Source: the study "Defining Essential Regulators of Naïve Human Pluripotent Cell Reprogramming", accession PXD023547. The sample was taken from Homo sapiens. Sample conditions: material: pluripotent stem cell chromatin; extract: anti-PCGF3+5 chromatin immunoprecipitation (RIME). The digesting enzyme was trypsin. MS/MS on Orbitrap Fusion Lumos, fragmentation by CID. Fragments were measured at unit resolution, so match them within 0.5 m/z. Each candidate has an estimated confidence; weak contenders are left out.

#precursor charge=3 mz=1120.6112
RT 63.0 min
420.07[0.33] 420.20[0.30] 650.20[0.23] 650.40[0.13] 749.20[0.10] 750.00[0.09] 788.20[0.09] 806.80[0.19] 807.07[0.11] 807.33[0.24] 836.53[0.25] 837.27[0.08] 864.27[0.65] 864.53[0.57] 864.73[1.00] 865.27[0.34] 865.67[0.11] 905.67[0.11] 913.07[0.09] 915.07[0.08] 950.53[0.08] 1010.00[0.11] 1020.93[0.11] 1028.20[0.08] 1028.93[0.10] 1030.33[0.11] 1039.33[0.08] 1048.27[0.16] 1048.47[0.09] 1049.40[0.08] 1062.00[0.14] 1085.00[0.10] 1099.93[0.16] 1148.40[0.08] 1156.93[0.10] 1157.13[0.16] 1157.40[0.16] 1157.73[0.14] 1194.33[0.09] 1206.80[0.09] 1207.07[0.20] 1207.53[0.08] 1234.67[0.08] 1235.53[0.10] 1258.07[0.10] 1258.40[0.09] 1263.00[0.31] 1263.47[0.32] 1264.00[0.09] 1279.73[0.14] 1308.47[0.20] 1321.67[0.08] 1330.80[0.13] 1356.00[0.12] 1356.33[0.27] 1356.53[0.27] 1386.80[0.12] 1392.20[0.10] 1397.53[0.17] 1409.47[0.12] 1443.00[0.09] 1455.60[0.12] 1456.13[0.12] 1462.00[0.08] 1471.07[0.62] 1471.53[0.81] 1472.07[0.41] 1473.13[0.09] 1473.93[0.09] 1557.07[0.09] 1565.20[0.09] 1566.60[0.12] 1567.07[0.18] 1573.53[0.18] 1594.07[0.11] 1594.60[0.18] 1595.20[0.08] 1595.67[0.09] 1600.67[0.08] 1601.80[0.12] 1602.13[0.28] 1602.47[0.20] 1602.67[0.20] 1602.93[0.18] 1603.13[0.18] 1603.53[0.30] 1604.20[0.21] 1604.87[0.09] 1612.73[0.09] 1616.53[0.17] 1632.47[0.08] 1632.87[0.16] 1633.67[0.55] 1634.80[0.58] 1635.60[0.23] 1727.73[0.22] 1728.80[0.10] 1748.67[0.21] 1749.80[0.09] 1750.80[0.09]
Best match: [+304.2071]-N[+0.9840]GFIQSLK[+304.2071]DDPSQSANVLGEAQK[+304.2071] - favoured; else [+304.2071]-NGFIQSLK[+304.2071]DDPSQSAN[+0.9840]VLGEAQK[+304.2071] - outside chance; else [+304.2071]-NGFIQ[+0.9840]SLK[+304.2071]DDPSQSANVLGEAQK[+304.2071] - outside chance
Same sequence; the site is what is uncertain.
Fragment assignments (top candidate): b1 at 420.07 | y3 at 650.20 | b9^2+ at 806.80 | a5 at 837.27 | b10^2+ at 864.73 | b11^2+ or y20^3+ at 913.07 | y7 at 1048.47 | b18^2+ at 1263.00 | y22^2+ at 1471.07 | b9 at 1612.73 | y13 at 1632.87 | b10 at 1727.73 | b10 isotope at 1728.80